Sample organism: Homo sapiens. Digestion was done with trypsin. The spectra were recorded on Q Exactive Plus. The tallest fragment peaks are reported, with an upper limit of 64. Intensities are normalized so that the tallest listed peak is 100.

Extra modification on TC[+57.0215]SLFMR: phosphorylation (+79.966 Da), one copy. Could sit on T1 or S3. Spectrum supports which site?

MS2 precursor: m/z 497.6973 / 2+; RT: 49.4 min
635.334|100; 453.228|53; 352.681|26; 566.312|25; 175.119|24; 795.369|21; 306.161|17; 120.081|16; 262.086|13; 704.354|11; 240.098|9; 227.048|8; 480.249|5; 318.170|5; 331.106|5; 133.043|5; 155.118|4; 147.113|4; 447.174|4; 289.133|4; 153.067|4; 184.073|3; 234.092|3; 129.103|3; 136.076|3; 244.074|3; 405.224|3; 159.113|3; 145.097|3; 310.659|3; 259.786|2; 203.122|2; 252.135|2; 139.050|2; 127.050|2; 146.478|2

The modification must be on S3, not on T1, to fit b(2) at 262.086 and y(6)^2 at 447.174. Position of the modification: S3. Written out: TC[+57.0215]S[+79.9663]LFMR.

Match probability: 0.99
Matched peaks: 120.081 is imm F, 133.043 is imm C(cam), 175.119 is y(1), 234.092 is a(2), 244.074 is b(2)-H2O, 262.086 is b(2), 289.133 is y(2)-NH3, 306.161 is y(2), 318.170 is y(5)-H3PO4^2, 331.106 is b(3)-H3PO4, 447.174 is y(6)^2, 453.228 is y(3), 566.312 is y(4), 635.334 is y(5)-H3PO4, 795.369 is y(6)-H3PO4